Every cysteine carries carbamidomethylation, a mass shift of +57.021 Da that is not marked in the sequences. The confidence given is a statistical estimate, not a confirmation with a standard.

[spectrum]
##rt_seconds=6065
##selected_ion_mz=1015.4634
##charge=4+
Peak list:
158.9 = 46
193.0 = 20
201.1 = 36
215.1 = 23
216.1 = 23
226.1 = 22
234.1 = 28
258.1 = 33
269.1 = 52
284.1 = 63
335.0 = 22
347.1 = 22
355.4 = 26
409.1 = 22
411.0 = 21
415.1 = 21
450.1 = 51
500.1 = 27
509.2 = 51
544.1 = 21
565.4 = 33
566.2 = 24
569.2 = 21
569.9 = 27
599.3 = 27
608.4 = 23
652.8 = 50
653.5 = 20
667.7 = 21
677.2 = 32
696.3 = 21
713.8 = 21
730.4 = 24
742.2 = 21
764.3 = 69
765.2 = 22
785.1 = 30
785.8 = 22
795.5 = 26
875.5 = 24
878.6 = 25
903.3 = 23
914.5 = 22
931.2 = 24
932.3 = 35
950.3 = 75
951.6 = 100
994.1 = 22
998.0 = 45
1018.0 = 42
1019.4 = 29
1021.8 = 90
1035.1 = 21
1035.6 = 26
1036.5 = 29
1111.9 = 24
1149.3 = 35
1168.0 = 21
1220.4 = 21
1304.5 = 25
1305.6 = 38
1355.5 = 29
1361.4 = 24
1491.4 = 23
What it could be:
1) HMN[Deamidated]ADTDYSIAEAAFNKGETAMTINGPWAWSNIDTSK (confidence 40%)
2) HMNADTDYSIAEAAFNKGETAMTINGPWAWSNIDTSK picked at isotope +1 (confidence 25%)
3) HMNADTDYSIAEAAFNKGETAMTIN[Deamidated]GPWAWSNIDTSK (confidence 5%)
Neutral mass: 4057.824 Da
Peak annotations for the leading candidate: 158.9 immonium W | 193.0 b3(2+) | 234.1 y2 | 269.1 b2 | 335.0 y3 | 450.1 y4 | 569.9 b5 | 652.8 y11(2+) | 677.2 y6 | 764.3 y7 | 765.2 y7 13C | 931.2 b8-H2O | 950.3 y8 | 951.6 b27(3+) | 1036.5 b9 | 1149.3 b10 | 1220.4 b11 | 1304.5 y11 | 1355.5 y25(2+) | 1361.4 y12 | 1491.4 b14

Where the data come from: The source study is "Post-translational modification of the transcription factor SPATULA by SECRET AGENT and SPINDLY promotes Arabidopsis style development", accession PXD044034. Species sampled: Arabidopsis thaliana. Sample conditions: material: inflorescence. Protein cleavage by trypsin. Mass spectrometer: Orbitrap Fusion. Fragmentation method: HCD. The fragment scans are low resolution (about ±0.5 m/z).